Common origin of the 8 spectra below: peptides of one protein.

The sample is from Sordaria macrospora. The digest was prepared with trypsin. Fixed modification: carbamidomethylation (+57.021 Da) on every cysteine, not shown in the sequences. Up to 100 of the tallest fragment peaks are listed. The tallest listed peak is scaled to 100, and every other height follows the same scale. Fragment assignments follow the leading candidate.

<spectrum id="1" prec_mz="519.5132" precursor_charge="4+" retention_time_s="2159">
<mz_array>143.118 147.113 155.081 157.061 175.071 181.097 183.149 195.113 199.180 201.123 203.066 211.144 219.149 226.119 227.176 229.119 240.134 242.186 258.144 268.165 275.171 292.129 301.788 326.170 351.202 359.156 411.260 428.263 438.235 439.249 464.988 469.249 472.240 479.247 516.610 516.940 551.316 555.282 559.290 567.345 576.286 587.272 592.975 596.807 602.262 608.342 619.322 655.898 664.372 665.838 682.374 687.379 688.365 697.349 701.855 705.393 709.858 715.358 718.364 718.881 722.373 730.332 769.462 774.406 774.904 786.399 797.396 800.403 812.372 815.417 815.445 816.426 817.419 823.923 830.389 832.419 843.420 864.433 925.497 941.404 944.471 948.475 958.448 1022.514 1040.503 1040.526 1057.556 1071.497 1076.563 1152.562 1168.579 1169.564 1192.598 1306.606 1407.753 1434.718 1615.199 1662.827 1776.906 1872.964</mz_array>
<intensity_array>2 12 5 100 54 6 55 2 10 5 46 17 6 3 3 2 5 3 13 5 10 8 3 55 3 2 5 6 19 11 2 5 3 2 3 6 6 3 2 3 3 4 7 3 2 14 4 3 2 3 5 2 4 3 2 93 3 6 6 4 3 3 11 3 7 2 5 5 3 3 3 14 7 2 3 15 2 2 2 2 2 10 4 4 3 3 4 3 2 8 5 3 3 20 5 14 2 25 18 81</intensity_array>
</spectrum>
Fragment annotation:
147.113  y_1
275.171  y_2
438.235  y_3
551.316  y_4
608.342  y_5
705.393  y_6
948.475  y_8
1076.563  y_9
1434.718  y_12
774.406  y_13^2
516.610  y_13^3
1662.827  y_14
1872.964  y_16
203.066  b_2
258.144  y_2-NH3
688.365  y_6-NH3
816.426  y_7-NH3
555.282  b_10-H2O^2
175.071  a_2
155.081  int(PG)
183.149  int(PL-CO)
201.123  int(LD-CO)
211.144  int(PL)
226.119  int(QP)
229.119  int(LD)
242.186  int(LK)
268.165  int(PGL)
292.129  int(YQ)
326.170  int(DPL)
359.156  int(KDD)
472.240  int(DLKD)
559.290  int(PGLYQ)
567.345  int(PLDLK)
682.374  int(PLDLKD)
Suggested sequence: SDPLDLKDDKDQPGLYQK (99%)

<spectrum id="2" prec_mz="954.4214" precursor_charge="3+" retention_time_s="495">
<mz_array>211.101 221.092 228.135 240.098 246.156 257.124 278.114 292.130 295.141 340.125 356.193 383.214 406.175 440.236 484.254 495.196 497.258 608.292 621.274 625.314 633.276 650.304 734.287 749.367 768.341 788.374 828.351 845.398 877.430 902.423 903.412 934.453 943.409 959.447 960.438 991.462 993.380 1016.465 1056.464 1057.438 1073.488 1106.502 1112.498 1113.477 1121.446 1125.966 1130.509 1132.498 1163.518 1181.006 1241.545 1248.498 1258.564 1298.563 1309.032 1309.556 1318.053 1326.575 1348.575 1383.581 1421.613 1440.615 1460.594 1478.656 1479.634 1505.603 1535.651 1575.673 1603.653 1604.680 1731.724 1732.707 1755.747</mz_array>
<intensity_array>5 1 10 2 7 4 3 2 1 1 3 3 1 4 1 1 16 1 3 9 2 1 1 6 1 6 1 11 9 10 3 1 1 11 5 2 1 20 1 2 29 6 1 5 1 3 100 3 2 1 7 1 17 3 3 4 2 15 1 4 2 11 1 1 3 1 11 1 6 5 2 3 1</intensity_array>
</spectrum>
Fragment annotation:
246.156  y_2
383.214  y_3
440.236  y_4
497.258  y_5
625.314  y_6
788.374  y_7
845.398  y_8
902.423  y_9
959.447  y_10
1016.465  y_11
1073.488  y_12
1130.509  y_13
1258.564  y_14
1421.613  y_15
1478.656  y_16
1535.651  y_17
768.341  y_17^2
1755.747  y_19
228.135  b_2
356.193  b_3
484.254  b_4
749.367  b_6
877.430  b_7
934.453  b_8
991.462  b_9
1106.502  b_10
1163.518  b_11
1326.575  b_12
1383.581  b_13
1440.615  b_14
1731.724  b_16
608.292  y_6-NH3
1056.464  y_12-NH3
1113.477  y_13-NH3
1241.545  y_14-NH3
621.274  y_14-NH3^2
1181.006  y_25-NH3^2
1309.032  y_27-NH3^2
1309.556  b_12-NH3
943.409  b_19-NH3^2
221.092  int(GY)
257.124  int(QQ)
278.114  int(GYG)
292.130  int(YQ)
406.175  int(GGYQ)
Suggested sequence: VQQQQHQGGDGYGGYQGGGGGGYQGGHAR (99%)

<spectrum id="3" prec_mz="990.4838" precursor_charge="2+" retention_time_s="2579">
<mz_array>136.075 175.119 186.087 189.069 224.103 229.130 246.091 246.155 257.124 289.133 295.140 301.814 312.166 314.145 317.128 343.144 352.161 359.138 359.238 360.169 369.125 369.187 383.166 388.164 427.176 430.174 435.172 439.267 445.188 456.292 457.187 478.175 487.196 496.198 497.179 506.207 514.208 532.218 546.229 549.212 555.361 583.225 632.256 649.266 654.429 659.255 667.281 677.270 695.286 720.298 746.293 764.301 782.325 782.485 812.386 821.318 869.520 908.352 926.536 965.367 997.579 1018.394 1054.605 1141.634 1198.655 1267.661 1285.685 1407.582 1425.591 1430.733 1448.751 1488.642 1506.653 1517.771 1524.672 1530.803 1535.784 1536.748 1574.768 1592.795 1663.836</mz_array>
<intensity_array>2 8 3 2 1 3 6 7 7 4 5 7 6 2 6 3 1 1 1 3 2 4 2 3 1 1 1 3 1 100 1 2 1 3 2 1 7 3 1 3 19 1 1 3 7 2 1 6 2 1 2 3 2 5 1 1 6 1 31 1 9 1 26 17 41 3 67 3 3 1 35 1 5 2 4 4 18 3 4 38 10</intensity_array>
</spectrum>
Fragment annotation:
175.119  y_1
246.155  y_2
359.238  y_3
456.292  y_4
555.361  y_5
654.429  y_6
782.485  y_7
869.520  y_8
926.536  y_9
997.579  y_10
1054.605  y_11
1141.634  y_12
1198.655  y_13
1285.685  y_14
1448.751  y_15
1535.784  y_16
1592.795  y_17
1663.836  y_18
189.069  b_2
246.091  b_3
317.128  b_4
388.164  b_5
445.188  b_6
532.218  b_7
695.286  b_8
1425.591  b_17
1524.672  b_18
229.130  y_2-NH3
439.267  y_4-NH3
1267.661  y_14-H2O
1430.733  y_15-H2O
1517.771  y_16-H2O
427.176  b_6-H2O
514.208  b_7-H2O
677.270  b_8-H2O
764.301  b_9-H2O
821.318  b_10-H2O
908.352  b_11-H2O
965.367  b_12-H2O
1407.582  b_17-H2O
1506.653  b_18-H2O
289.133  a_4
360.169  a_5
186.087  int(GGA)
257.124  int(GGAA)
136.075  immonium Y
Suggested sequence: MGGAAGSYSGSGAGSQVVPIAR (99%)

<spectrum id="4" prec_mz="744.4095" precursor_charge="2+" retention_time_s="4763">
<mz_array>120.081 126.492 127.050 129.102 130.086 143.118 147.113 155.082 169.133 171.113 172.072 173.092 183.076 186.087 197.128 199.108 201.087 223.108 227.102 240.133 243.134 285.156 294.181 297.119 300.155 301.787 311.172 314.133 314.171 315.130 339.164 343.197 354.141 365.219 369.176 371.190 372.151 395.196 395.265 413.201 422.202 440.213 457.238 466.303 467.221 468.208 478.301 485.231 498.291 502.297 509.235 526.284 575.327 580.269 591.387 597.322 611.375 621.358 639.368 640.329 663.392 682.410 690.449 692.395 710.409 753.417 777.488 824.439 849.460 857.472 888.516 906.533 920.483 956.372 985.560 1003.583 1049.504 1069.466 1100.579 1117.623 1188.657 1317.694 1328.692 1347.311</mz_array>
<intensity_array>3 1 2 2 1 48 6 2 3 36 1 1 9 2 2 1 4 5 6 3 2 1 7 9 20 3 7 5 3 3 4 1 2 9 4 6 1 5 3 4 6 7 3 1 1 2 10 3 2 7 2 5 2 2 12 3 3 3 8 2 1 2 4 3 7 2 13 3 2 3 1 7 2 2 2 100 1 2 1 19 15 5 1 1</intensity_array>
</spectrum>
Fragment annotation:
147.113  y_1
294.181  y_2
365.219  y_3
478.301  y_4
591.387  y_5
690.449  y_6
777.488  y_7
906.533  y_8
1003.583  y_9
502.297  y_9^2
1117.623  y_10
1188.657  y_11
1317.694  y_12
171.113  b_2
300.155  b_3
371.190  b_4
485.231  b_5
129.102  y_1-H2O
130.086  y_1-NH3
888.516  y_8-H2O
985.560  y_9-H2O
467.221  b_5-H2O
468.208  b_5-NH3
143.118  a_2
343.197  a_4
457.238  a_5
173.092  int(EA-CO)
183.076  int(EA-H2O)
186.087  int(AN)
199.108  int(PE-CO)
201.087  int(EA)
227.102  int(PE)
243.134  int(IE)
297.119  int(EAN-H2O)
314.133  int(PES)
314.171  int(IEA)
315.130  int(EAN)
413.201  int(PESV)
526.284  int(PESVL)
639.368  int(PESVLL)
120.081  immonium F
Suggested sequence: GIEANPESVLLAFK (99%)

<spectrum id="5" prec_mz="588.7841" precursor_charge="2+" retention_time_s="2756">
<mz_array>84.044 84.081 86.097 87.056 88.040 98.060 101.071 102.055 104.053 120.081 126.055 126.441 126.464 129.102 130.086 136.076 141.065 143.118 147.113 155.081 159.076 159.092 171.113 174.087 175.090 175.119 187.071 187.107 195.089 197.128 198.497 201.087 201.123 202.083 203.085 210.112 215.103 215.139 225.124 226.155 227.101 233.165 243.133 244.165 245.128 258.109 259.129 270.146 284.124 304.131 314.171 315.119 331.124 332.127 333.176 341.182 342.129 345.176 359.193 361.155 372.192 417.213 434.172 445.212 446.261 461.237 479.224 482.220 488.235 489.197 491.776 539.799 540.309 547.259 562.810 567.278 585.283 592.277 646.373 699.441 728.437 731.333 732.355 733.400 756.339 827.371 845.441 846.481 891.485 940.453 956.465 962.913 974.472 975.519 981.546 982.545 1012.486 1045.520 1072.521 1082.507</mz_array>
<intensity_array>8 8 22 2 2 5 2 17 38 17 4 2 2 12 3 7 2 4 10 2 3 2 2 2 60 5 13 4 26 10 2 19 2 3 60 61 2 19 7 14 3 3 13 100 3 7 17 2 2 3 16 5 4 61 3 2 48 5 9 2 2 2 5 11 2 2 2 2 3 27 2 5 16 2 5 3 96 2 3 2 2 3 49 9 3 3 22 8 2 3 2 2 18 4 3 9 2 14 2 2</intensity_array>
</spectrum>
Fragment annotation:
147.113  y_1
244.165  y_2
359.193  y_3
488.235  y_4
585.283  y_5
732.355  y_6
845.441  y_7
974.472  y_8
1045.520  y_9
203.085  b_2
332.127  b_3
445.212  b_4
592.277  b_5
129.102  y_1-H2O
130.086  y_1-NH3
226.155  y_2-H2O
341.182  y_3-H2O
567.278  y_5-H2O
956.465  y_8-H2O
175.090  a_2
304.131  a_3
417.213  a_4
201.087  int(AE)
215.139  int(EL-CO)
225.124  int(EL-H2O)
227.101  int(PE)
243.133  int(EL)
245.128  int(FP)
314.171  int(AEL)
342.129  int(PED)
461.237  int(AELF)
489.197  int(FPED)
84.044  immonium E-H2O
84.081  immonium K-NH3
86.097  immonium L/I
88.040  immonium D
102.055  immonium E
104.053  immonium M
120.081  immonium F
Suggested sequence: MAELFPEDPK (99%)
Probable co-eluting peptide: NSELSSILADK (2+), giving b_2 202.083, b_3 331.124, y_3 333.176, y_4 446.261, y_6 646.373

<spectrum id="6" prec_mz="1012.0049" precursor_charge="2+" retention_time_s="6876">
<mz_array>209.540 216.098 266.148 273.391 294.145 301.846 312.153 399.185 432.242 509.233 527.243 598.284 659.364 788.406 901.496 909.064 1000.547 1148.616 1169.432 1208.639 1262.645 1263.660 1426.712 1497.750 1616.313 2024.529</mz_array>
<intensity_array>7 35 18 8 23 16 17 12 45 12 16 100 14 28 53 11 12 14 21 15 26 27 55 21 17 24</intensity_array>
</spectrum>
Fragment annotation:
432.242  y_4
659.364  y_6
788.406  y_7
901.496  y_8
1000.547  y_9
1262.645  y_11
312.153  b_3
399.185  b_4
527.243  b_5
598.284  b_6
294.145  b_3-H2O
509.233  b_5-H2O
216.098  int(SQ)
Suggested sequence: [Gln->pyro-Glu]-QTVSQAYDFVIENIGLDK (99%)

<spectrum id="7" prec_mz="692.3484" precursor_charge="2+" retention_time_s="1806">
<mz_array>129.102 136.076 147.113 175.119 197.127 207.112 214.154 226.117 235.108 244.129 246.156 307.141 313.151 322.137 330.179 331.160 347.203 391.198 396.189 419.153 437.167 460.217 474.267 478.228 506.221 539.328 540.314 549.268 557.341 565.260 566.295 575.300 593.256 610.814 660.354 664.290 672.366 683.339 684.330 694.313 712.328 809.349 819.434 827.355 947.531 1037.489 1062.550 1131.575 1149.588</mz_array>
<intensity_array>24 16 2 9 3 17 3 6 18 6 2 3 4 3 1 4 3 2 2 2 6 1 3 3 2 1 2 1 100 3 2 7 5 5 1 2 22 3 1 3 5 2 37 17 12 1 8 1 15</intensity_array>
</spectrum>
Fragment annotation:
175.119  y_1
246.156  y_2
347.203  y_3
557.341  y_5
672.366  y_6
819.434  y_7
947.531  y_8
474.267  y_8^2
1062.550  y_9
1149.588  y_10
575.300  y_10^2
610.814  y_11^2
235.108  b_2
322.137  b_3
437.167  b_4
565.260  b_5
712.328  b_6
827.355  b_7
1037.489  b_9
330.179  y_3-NH3
539.328  y_5-H2O
540.314  y_5-NH3
1131.575  y_10-H2O
566.295  y_10-H2O^2
419.153  b_4-H2O
694.313  b_6-H2O
809.349  b_7-H2O
207.112  a_2
684.330  a_6
683.339  prec-H2O^2
244.129  int(DK)
313.151  int(SDK-H2O)
331.160  int(SDK)
391.198  int(DKF)
478.228  int(SDKF)
506.221  int(DKFD)
136.076  immonium Y
Suggested sequence: YASDKFDPITAR (99%)

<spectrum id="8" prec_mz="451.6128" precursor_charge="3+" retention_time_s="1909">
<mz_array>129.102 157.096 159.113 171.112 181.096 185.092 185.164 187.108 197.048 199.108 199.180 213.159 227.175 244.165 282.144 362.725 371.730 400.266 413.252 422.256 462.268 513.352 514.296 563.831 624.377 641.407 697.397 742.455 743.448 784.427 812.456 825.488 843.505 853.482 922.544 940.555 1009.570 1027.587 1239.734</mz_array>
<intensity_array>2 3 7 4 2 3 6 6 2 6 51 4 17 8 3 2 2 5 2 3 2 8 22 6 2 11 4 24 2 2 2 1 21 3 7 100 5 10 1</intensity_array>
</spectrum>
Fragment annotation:
244.165  y_2
400.266  y_3
513.352  y_4
641.407  y_5
742.455  y_6
371.730  y_6^2
843.505  y_7
422.256  y_7^2
940.555  y_8
1027.587  y_9
514.296  y_9^2
563.831  y_10^2
1239.734  y_11
227.175  b_2
129.102  y_1-H2O
624.377  y_5-NH3
362.725  y_6-H2O^2
825.488  y_7-H2O
413.252  y_7-H2O^2
922.544  y_8-H2O
462.268  y_8-NH3^2
1009.570  y_9-H2O
199.180  a_2
157.096  int(SP-CO)
159.113  int(VS-CO)
171.112  int(PT-CO)
181.096  int(PT-H2O)
185.092  int(SP)
185.164  int(IV-CO)
187.108  int(VS)
199.108  int(PT)
213.159  int(IV)
697.397  int(PTTQLR)
Suggested sequence: IIVSPTTQLRPK (99%)

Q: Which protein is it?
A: mRNA 3'-end-processing protein RNA14 (SMACR_08606, A0A8S8ZT32).

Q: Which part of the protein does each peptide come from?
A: QTVSQAYDFVIENIGLDK (342-359), SDPLDLKDDKDQPGLYQK (491-508), GIEANPESVLLAFK (562-575), MAELFPEDPK (816-825), YASDKFDPITAR (833-844), IIVSPTTQLRPK (845-856), MGGAAGSYSGSGAGSQVVPIAR (956-977), VQQQQHQGGDGYGGYQGGGGGGYQGGHAR (1024-1052).

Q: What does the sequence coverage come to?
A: The peptides include 135 of the 1151 residues of the protein (12%).